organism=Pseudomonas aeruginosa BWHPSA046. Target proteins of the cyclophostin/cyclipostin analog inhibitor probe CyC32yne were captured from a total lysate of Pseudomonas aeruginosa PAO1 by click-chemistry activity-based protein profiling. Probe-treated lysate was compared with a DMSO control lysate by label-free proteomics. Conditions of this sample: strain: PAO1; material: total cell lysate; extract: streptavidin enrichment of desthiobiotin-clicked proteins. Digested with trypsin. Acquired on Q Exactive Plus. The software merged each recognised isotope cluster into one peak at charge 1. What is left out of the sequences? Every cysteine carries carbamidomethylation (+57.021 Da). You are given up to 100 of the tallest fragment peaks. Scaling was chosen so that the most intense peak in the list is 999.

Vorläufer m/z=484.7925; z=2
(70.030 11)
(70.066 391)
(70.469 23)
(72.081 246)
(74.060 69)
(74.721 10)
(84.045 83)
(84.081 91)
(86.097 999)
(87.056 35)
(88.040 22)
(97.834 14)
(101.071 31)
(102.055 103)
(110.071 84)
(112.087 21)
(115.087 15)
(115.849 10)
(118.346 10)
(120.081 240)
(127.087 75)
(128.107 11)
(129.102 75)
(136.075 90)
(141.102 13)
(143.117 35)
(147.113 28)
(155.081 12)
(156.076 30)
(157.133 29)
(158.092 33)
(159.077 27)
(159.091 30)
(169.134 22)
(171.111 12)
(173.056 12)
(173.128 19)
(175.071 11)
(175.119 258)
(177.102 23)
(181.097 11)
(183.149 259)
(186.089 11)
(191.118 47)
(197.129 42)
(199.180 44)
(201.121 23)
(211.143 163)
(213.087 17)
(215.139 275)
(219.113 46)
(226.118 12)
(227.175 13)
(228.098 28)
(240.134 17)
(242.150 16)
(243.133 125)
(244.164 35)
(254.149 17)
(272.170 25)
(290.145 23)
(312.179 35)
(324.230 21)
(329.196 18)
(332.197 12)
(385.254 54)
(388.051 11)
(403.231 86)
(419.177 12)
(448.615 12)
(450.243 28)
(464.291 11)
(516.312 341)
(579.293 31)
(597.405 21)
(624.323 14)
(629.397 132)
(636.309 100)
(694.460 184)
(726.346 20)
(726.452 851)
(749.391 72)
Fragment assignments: 70.066 imm(P), 84.045 imm(E-H2O), 86.097 imm(L/I), 88.040 imm(D), 102.055 imm(E), 112.087 imm(R-NH3), 158.092 y1-NH3, 175.119 y1, 183.149 int. PI-CO, 199.180 int. II-CO, 211.143 int. PI, 215.139 a2, 227.175 int. II, 243.133 b2, 290.145 y2, 324.230 int. PII, 403.231 y3, 516.312 y4, 629.397 y5, 726.452 y6
Match: LEPIILDR - 99%
Mods: none; Formula: C44H77N11O13; Monoisotopic mass: 967.5702 Da; Backbone bonds with an ion: 6 of 7; Precursor neutral mass: 967.570 Da